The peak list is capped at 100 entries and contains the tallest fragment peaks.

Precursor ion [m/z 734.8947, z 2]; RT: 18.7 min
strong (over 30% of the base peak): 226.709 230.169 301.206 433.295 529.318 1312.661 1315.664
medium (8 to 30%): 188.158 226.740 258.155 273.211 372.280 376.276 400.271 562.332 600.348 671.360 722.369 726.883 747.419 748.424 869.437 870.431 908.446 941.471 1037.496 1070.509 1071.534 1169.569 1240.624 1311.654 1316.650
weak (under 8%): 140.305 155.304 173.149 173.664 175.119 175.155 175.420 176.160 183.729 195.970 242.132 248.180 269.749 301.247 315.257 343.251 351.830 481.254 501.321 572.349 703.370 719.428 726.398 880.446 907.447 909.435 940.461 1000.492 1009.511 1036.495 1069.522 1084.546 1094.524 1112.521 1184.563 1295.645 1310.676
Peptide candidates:
1. [+229.1629]-AVEAFC[+57.0215]EGK[+229.1629] (99%)
Modifications: a TMT 6/10/11-plex tag on the N-terminus, carbamidomethylation on C6 and a TMT 6/10/11-plex tag on K9
Calculated monoisotopic mass: 1467.7797 Da
Precursor mass error: -3.3 ppm
Explained intensity: 44%
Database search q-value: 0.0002
Measured neutral mass: 1467.775 Da
Fragment annotation: 376.276 -> y1, 433.295 -> y2, 562.332 -> y3, 722.369 -> y4, 869.437 -> y5, 940.461 -> y6, 1069.522 -> y7, 301.206 -> b1, 400.271 -> b2, 529.318 -> b3, 600.348 -> b4, 747.419 -> b5, 907.447 -> b6, 1036.495 -> b7, 273.211 -> a1, 372.280 -> a2, 501.321 -> a3, 719.428 -> a5, 726.398 -> parent-NH3++, 230.169 -> tag ion

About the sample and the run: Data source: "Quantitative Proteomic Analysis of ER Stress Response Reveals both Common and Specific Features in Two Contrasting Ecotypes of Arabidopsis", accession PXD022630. Material from Arabidopsis thaliana was analysed. enzyme=trypsin. The spectra come from Q Exactive, and fragmentation was by HCD.